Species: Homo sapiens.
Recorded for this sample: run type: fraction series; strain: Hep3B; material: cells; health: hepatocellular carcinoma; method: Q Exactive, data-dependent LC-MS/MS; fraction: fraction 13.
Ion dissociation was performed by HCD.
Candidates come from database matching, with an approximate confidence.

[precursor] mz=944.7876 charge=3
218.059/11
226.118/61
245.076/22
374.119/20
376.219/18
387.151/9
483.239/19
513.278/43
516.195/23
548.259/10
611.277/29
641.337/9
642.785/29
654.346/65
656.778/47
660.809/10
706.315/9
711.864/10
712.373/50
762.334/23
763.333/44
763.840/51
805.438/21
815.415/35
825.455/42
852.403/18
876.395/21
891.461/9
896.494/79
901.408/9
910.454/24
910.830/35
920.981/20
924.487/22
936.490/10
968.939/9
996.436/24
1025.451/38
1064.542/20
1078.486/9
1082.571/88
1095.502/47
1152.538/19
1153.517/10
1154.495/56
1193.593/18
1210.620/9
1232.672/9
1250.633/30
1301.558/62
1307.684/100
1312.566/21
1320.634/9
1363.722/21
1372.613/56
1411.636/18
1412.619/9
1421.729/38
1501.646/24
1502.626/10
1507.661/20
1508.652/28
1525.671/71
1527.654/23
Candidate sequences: {"EMLHNHSFVGC(cam)VNPQWALAQHQTK": "99%"}
Modifications: carbamidomethylation on C11
Molecular formula: C124H186N38O35S2
Monoisotopic mass: 2831.3384 Da
Protein match: DNA mismatch repair protein Mlh1 (MLH1, P40692)
Peak assignments: 218.06 = internal GC(cam), 226.12 = internal PQ, 376.22 = y3, 483.24 = internal PQWA, 513.28 = y4, 548.26 = b9^2+, 641.34 = y5, 654.35 = y11^2+, 656.78 = b11^2+, 706.32 = b12^2+, 712.37 = y6, 762.33 = b6, 763.33 = b13^2+, 763.84 = b13^2+ isotope, 825.46 = y7, 896.49 = y8, 910.45 = y16-17^2+, 968.94 = b16^2+, 996.44 = b8, 1078.49 = b9-17, 1082.57 = y9, 1095.50 = b9, 1307.68 = y11, 1312.57 = b11, 1411.64 = b12, 1421.73 = y12, 1507.66 = b13-18, 1508.65 = b13-17, 1525.67 = b13
Probably co-isolated: AADEEAFEDNSEEYIR [z=2] - 387.15 = b4, 516.20 = b5, 1025.45 = y8, 1154.50 = y9, 1301.56 = y10, 1501.65 = y12